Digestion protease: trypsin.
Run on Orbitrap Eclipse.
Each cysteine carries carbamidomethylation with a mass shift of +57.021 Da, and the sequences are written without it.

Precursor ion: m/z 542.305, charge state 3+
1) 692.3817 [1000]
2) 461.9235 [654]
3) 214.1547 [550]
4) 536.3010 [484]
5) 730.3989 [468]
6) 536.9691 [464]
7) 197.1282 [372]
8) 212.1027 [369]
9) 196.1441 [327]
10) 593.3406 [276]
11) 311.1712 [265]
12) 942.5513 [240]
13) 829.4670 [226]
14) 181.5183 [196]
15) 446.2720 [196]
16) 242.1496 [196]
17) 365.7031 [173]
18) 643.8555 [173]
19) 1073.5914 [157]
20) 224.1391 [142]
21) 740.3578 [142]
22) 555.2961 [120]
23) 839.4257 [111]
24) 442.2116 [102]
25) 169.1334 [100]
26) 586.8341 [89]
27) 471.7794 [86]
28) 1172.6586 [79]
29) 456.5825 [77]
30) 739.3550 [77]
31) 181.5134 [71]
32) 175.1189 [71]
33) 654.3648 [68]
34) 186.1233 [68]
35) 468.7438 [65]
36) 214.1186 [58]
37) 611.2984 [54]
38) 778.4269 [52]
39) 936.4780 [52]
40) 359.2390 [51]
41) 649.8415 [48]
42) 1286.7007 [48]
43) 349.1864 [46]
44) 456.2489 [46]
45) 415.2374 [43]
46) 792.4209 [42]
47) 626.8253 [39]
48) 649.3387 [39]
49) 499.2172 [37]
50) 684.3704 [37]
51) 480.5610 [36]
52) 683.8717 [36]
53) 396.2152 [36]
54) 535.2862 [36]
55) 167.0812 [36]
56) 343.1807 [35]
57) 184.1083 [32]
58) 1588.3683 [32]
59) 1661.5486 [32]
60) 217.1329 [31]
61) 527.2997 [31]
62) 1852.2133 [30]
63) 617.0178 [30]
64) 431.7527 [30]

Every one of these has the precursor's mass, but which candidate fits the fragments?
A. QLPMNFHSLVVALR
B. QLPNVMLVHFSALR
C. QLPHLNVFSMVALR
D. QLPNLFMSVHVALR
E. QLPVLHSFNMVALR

The answer is B. Matches (b and y ions) = 6 for A, 17 for B, 6 for C, 8 for D and 6 for E.

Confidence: 0.99
Peak labels:
ion	m/z
y1	175.1189
PN-28 internal	184.1083
NV-28 internal	186.1233
PN internal	212.1027
NV internal	214.1186
a2	214.1547
b2-18	224.1391
b2	242.1496
PNV internal	311.1712
y3	359.2390
y6^2	365.7031
y7^2	415.2374
PNVM internal	442.2116
y4	446.2720
y12^3	461.9235
y8^2	471.7794
b5-17	535.2862
p-18^3	536.3010
PNVML internal	555.2961
y10^2	586.8341
y5	593.3406
y11^2	643.8555
PNVMLV internal	654.3648
y12-17^2	683.8717
y12-17^2 M+1	684.3704
y12^2	692.3817
y6	730.3989
b7-18	778.4269
y7	829.4670
y8	942.5513
y9	1073.5914
y10	1172.6586
y11	1286.7007